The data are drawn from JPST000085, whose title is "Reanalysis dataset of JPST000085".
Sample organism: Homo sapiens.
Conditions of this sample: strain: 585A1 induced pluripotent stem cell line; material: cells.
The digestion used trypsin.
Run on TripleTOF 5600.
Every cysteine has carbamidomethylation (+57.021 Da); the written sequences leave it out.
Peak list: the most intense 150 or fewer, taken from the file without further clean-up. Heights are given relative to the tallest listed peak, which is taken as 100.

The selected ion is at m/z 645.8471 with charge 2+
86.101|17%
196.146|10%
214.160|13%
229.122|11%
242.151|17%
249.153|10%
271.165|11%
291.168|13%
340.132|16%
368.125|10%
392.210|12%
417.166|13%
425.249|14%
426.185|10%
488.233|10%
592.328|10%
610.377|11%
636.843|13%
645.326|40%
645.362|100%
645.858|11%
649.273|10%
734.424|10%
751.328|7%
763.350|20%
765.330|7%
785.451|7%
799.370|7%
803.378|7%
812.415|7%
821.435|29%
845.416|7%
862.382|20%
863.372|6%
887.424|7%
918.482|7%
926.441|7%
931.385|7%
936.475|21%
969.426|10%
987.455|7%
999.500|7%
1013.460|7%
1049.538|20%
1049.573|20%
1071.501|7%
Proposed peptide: QILDSAASLTGSK
ID confidence: 99%
Next best: none in contention
Molecular formula: C54H95N15O21
Calculated mass: 1289.6827 Da
Precursor mass error: -2.4 ppm
Explained intensity: 21%
Backbone bonds with an ion: 6 of 12
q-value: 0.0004
Organism: Homo sapiens
Observed mass: 1289.680 Da
Order not fixed by the main ion series: Q1-I2, S5-A7, S8-L9, G11-K13
Labelled peaks: y9+ 821.435; y10+ 936.475; y11+ 1049.538; b2+ 242.151; y3+ 291.168; precursor-H2O++ 636.843; y4+ 392.210; y6+ 592.328